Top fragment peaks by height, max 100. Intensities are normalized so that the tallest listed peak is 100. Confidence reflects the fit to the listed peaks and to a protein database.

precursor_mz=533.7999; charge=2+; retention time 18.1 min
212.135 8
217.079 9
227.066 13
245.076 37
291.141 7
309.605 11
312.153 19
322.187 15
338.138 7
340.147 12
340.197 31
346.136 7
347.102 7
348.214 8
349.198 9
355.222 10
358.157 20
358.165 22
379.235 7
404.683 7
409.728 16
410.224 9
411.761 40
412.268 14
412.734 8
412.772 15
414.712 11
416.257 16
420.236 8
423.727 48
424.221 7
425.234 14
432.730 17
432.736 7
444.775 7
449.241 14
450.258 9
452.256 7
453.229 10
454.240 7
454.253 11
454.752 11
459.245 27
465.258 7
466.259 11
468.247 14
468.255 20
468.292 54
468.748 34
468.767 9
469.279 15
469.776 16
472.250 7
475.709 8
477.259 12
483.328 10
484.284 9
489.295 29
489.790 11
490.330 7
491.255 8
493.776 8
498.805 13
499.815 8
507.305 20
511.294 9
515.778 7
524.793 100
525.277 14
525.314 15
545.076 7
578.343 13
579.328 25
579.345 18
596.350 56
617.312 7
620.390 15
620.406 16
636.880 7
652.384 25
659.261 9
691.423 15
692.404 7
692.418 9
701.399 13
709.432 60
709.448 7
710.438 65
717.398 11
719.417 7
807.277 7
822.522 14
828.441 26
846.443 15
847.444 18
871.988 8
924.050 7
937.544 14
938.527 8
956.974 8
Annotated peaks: prec-H2O^2 (524.793), y6 (709.432), y5 (596.350), y4 (468.292), b7-H2O^2 (423.727), y7^2 (411.761), b2 (245.076), y3 (340.197), b8-H2O^2 (459.245), y5-NH3 (579.328), internal-LQKH (507.305), b3 (358.157), b7-NH3 (847.444), b7^2 (432.730), y8^2+i (469.776), b7-H2O (846.443), y3-H2O (322.187), y8^2 (469.279), b8^2 (468.247), y7 (822.522), prec-NH3^2 (525.277), y8 (937.544), b2-H2O (227.066), b3-H2O (340.147), y6^2 (355.222), b4-H2O (453.229), internal-LLQK (483.328), a2 (217.079), b7-NH3^2 (424.221), internal-QKHA (465.258), y6-NH3 (692.404)
Best candidate: EDLLQKHAL (confidence 99%)
PTMs: none
Formula: C47H79N13O15
Precursor mass error: +3.2 ppm
Bonds covered: 8 of 8
Source protein: Spectrin beta chain, non-erythrocytic 1 (Sptbn1, Q62261)
Residues whose order the peaks leave open: none

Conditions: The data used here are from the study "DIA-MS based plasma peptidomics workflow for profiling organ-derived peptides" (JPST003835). Biological source: Mus musculus. Conditions of this sample: material: plasma; extract: endogenous peptide extract. Which protease was used? None; the peptides were measured undigested. The spectra were recorded on timsTOF HT.